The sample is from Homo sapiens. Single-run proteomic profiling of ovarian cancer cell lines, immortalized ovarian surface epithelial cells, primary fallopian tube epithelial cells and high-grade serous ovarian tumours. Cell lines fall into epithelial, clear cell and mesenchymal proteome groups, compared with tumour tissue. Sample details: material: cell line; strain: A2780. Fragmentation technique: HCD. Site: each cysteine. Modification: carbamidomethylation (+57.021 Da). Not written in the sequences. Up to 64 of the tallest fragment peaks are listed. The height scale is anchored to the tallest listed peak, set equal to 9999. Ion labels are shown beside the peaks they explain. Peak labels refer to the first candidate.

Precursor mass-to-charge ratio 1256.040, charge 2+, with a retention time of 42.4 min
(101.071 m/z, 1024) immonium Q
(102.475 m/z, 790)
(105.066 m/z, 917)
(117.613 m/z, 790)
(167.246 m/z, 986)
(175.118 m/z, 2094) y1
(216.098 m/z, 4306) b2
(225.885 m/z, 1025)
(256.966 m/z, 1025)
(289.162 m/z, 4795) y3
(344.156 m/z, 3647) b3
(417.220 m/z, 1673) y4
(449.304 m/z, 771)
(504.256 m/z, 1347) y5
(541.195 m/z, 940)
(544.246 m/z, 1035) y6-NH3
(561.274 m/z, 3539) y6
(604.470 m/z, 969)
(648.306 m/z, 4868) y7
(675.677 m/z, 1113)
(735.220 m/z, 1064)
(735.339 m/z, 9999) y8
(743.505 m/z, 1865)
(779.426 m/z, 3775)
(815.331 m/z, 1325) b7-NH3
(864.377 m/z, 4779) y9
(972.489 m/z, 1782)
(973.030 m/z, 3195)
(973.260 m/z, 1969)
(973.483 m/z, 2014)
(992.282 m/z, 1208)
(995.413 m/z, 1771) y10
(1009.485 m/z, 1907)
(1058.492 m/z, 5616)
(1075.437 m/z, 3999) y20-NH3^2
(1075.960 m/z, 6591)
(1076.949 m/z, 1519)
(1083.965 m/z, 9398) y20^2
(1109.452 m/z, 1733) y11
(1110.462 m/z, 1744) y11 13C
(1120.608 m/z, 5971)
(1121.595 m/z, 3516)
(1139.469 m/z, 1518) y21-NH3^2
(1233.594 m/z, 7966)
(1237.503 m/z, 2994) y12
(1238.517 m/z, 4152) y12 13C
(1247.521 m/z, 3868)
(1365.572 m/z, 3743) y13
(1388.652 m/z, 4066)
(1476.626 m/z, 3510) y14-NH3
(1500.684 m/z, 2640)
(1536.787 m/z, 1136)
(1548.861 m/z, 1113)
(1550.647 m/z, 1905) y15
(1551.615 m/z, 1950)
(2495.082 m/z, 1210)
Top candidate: SQQPYNNQGQQQNMESSGSQGGR via the M+1 peak
Confidence: probable, 90%
Also possible: none in contention
Mods: none | Calculated monoisotopic mass: 2509.0636 Da | Share of listed intensity explained: 52% | Backbone bonds with an ion: 15 of 22 | Protein's organism: Homo sapiens | Measured neutral mass: 2510.065 Da (M+1 peak)